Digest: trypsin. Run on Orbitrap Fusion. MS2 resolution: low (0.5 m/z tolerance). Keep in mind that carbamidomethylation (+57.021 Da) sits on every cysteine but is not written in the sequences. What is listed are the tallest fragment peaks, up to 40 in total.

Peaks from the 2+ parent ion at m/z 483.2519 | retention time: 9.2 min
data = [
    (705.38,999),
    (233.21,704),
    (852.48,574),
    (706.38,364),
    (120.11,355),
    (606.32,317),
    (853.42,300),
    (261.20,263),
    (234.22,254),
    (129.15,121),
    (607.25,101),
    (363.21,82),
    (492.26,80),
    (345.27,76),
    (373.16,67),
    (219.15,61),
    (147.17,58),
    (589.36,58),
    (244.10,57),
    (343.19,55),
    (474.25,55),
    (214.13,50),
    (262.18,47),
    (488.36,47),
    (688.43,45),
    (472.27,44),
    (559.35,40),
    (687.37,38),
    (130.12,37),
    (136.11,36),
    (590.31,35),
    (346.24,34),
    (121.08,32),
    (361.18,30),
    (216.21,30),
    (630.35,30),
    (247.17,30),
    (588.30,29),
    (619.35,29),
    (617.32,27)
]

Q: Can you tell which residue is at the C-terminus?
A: Lysine (K).

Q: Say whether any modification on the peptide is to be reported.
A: No, none.

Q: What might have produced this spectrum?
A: IFVNEESK (0.99)

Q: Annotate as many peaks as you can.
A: 120.11: immonium F; 129.15: y1-H2O+; 147.17: y1+; 216.21: y2-H2O+; 233.21: a2+; 234.22: y2+; 261.20: b2+; 343.19: b3-NH3+; 345.27: y3-H2O+; 363.21: y3+; 492.26: y4+; 588.30: y5-H2O+; 589.36: y5-NH3+; 606.32: y5+; 607.25: y5+ isotope; 687.37: y6-H2O+; 688.43: y6-NH3+; 705.38: y6+; 706.38: y6+ isotope; 852.48: y7+; 853.42: y7+ isotope

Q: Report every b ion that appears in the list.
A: b2.

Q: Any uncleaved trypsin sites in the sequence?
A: The peptide contains none.

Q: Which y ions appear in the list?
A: y1, y2, y3, y4, y5, y6 and y7.